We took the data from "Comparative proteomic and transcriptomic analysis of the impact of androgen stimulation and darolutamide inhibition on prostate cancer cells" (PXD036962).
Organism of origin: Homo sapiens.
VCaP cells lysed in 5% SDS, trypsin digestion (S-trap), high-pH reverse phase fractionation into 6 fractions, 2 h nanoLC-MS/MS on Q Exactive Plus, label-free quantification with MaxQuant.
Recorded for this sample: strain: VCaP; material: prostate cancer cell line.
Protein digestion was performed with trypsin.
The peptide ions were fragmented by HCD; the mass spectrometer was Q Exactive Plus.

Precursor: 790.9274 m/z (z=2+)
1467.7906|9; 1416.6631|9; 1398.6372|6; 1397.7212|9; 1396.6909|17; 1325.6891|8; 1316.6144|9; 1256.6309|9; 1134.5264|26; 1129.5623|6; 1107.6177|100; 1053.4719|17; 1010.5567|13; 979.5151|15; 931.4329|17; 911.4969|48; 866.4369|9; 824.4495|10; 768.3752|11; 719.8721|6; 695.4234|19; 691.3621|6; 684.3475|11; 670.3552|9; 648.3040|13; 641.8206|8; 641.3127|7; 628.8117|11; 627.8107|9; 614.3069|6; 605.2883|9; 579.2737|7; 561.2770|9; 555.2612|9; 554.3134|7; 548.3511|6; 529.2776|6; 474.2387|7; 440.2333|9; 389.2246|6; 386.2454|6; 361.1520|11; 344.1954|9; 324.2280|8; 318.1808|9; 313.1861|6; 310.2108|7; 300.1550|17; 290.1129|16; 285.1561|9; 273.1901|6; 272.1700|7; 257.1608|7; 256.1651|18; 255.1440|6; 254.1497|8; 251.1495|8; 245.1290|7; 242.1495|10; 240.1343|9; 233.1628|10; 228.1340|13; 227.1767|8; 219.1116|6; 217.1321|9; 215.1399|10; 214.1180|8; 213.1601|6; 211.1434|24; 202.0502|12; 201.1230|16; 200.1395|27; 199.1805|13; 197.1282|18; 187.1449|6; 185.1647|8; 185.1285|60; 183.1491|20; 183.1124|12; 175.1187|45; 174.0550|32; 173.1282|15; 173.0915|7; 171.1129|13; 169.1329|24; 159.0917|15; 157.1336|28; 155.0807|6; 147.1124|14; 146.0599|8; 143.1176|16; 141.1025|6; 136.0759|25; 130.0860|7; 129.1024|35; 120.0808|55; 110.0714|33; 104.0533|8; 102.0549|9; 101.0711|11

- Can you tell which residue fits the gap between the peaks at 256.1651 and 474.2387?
  Gap: 218.0736 | Match: tryptophan (W) with dioxidation | Residue mass: 218.0691

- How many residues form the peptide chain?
  Number of residues: 13.

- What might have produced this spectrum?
  IAAW[Dioxidation]PVSEFFLIR (confidence 90%)

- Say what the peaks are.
  imm E at 102.0549; imm F at 120.0808; a2 at 157.1336; imm W at 159.0917; y1 at 175.1187; b2 at 185.1285; b3 at 256.1651; int(AAW[Dioxidation]) at 361.1520; b4 at 474.2387; y4 at 548.3511; y9^2 at 554.3134; b6 at 670.3552; y5 at 695.4234; y7 at 911.4969; y8 at 1010.5567; y9 at 1107.6177; y10 at 1325.6891

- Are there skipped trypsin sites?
  There are none.

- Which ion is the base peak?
  Assignment for m/z 1107.6177: y9, i.e. the last 9 residues (PVSEFFLIR), charge 1+.

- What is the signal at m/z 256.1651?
  The peak at m/z 256.1651 is assigned to b3, which represents the first 3 residues (IAA), charge 1+.

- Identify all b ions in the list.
  b2, b3, b4 and b6.